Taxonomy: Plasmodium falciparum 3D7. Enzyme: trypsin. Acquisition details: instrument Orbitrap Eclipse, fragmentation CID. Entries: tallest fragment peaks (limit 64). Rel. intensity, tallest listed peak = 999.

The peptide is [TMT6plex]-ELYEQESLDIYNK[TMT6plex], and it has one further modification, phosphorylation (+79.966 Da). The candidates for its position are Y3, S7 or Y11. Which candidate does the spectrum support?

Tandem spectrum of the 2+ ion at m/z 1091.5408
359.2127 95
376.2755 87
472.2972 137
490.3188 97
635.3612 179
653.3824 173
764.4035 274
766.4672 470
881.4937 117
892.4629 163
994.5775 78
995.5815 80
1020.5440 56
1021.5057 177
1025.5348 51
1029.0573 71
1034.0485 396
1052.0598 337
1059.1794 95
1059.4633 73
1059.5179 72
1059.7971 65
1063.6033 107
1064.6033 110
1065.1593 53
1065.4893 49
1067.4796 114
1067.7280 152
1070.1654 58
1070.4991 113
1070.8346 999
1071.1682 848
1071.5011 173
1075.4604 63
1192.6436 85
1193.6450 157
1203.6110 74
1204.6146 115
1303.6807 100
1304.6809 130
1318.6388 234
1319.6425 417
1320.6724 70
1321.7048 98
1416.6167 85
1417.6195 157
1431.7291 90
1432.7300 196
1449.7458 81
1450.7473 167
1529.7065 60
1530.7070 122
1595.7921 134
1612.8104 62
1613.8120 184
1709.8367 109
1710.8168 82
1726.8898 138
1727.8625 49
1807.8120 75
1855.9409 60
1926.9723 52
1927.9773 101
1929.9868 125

The position is S7, as in [TMT6plex]-ELYEQES[Phospho]LDIYNK[TMT6plex]. The observation of b3 at 635.3612, b4 at 764.4035 and b6 at 1021.5057 is consistent with S7 and inconsistent with Y3. The ion evidence from y3 at 653.3824, y4 at 766.4672 and y5 at 881.4937 matches a modified S7 and not a modification on Y11.

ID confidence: almost certain, 99%
Peak assignments: y4 at 766.47 | b4 at 764.40 | b9-H3PO4 at 1318.64 | b3 at 635.36 | b6 at 1021.51 | y3 at 653.38 | b5 at 892.46 | b2 at 472.30 | y10-NH3 at 1530.71 | y5 at 881.49 | y7-H3PO4 13C at 1064.60 | y7-H3PO4 at 1063.60 | y2 at 490.32 | b1 at 359.21 | b10-H3PO4 at 1431.73 | y1 at 376.28 | b9 at 1416.62 | y8-H3PO4 at 1192.64 | y10-H3PO4 at 1449.75 | y6 13C at 995.58 | y6 at 994.58 | b8-H3PO4 at 1203.61 | y11-H3PO4 at 1612.81 | b10 at 1529.71